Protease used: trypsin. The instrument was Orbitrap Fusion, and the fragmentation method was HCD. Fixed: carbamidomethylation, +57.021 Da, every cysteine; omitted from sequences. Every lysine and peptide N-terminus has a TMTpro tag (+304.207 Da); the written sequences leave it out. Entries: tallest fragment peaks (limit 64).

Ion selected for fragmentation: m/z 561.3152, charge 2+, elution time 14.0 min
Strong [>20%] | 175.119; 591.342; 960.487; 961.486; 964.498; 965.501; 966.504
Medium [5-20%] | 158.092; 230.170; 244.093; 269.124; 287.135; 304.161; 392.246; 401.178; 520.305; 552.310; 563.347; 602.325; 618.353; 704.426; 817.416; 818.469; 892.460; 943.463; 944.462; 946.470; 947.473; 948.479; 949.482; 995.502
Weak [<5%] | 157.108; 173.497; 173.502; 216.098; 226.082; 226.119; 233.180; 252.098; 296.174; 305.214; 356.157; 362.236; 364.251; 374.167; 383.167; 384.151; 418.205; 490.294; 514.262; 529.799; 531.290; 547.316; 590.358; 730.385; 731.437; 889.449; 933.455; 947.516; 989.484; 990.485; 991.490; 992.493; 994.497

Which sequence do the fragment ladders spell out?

The precursor at m/z 561.3152 with charge 2+ has a neutral mass of 1120.616 Da.

b series read N-terminus first; origin at a proton (1.007):
b1 362.236: +361.229 = G with the terminal +304.21
b2 490.294: +128.058 = Q
b3 547.316: +57.022 = G
b4 618.353: +71.037 = A
b5 731.437: +113.084 = L/I
b6 818.469: +87.032 = S
b7 947.516: +129.047 = E
From the final b ion to the full peptide (MH+, water subtracted): 156.10 = R

The match is the peptide GQGALSER. Its calculated mass is 1120.616 Da. Telling L from I takes more than these masses.

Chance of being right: 99%
Fragment matches: 175.119 [y1] | 304.161 [y2] | 362.236 [b1] | 490.294 [b2] | 547.316 [b3] | 618.353 [b4] | 731.437 [b5] | 818.469 [b6] | 947.516 [b7] | 157.108 [y1-H2O] | 158.092 [y1-NH3] | 287.135 [y2-NH3] | 374.167 [y3-NH3] | 590.358 [a4] | 552.310 [prec-H2O^2] | 305.214 [tag ion]